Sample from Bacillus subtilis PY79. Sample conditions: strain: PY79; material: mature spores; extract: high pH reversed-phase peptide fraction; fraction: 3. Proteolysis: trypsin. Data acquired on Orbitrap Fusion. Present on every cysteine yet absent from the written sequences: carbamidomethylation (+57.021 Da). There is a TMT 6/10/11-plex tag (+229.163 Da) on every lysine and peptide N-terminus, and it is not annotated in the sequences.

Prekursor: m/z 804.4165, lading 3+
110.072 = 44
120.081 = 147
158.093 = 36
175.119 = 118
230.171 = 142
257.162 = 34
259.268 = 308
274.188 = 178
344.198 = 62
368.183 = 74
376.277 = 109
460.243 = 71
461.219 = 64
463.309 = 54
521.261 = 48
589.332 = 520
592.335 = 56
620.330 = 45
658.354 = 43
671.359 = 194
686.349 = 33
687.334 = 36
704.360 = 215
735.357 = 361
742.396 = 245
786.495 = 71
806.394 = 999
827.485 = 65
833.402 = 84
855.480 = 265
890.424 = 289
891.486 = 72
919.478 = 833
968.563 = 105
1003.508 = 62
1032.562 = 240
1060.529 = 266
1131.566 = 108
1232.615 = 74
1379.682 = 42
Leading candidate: M[Oxidation]SGVDAIIFTAGIGEN[Deamidated]SVEVR (very strong, 99%)
Calculated monoisotopic mass: 2410.2253 Da
Bonds covered: 16 of 20
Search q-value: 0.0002
Source protein: Acetate kinase (ackA, P37877)
Position in protein: 318-338
Protein's organism: Bacillus subtilis
Observed mass: 2410.228 Da
Order not shown by the fragments: M1-G3, S17-E19
Peak assignments: 806.394 -> b6, 919.478 -> b7, 589.332 -> y5, 735.357 -> b5, 890.424 -> y8, 1060.529 -> y10, 855.480 -> b7-CH4SO, 742.396 -> b6-CH4SO, 1032.562 -> b8, 704.360 -> y6, 671.359 -> b5-CH4SO, 274.188 -> y2, 120.081 -> Imm-F, 230.171 -> intact tag, 175.119 -> y1, 1131.566 -> y11, 968.563 -> b8-CH4SO, 833.402 -> y7, 1232.615 -> y12, 891.486 -> a7, 1003.508 -> y9, 592.335 -> a4, 521.261 -> b3, 620.330 -> b4, 1379.682 -> y13, 687.334 -> y6-NH3, 158.093 -> y1-NH3, 257.162 -> y2-NH3, 686.349 -> y6-H2O